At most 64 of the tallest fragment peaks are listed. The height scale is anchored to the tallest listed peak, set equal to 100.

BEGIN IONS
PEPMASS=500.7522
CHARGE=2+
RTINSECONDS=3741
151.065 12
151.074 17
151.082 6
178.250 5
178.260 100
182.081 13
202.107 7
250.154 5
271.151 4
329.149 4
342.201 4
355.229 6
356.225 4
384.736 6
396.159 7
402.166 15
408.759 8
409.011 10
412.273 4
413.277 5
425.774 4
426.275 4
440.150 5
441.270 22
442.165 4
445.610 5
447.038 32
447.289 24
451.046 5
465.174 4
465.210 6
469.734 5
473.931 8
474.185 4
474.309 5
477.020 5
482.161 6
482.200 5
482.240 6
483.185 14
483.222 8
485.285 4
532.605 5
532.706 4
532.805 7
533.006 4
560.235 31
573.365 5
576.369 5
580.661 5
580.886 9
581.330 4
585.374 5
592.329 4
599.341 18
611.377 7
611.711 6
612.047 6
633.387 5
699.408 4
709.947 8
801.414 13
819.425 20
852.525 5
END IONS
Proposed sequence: LIDVGTGYY [very strong]
Mods: none
Theoretical neutral mass: 999.4913 Da
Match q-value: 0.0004
Protein match: Prefoldin subunit 5 (PFDN5, Q99471)
Residues: 83-91
Observed mass: 999.490 Da
Residues whose order the peaks leave open: L1-D3, G5-T6, G7-Y8
What each peak is:
182.081: y1
402.166: y3
560.235: y5
342.201: b3
441.270: b4
599.341: b6
819.425: b8
581.330: b6-18
801.414: b8-18
413.277: a4

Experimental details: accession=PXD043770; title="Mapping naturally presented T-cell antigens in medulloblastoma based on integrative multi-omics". Species of origin: Homo sapiens. Sample conditions: material: brain tumor tissue; clinical group: medulloblastoma; extract: HLA class I immunoprecipitation (W6/32). The samples were not digested with a protease. Acquisition: CID on Orbitrap Fusion Lumos.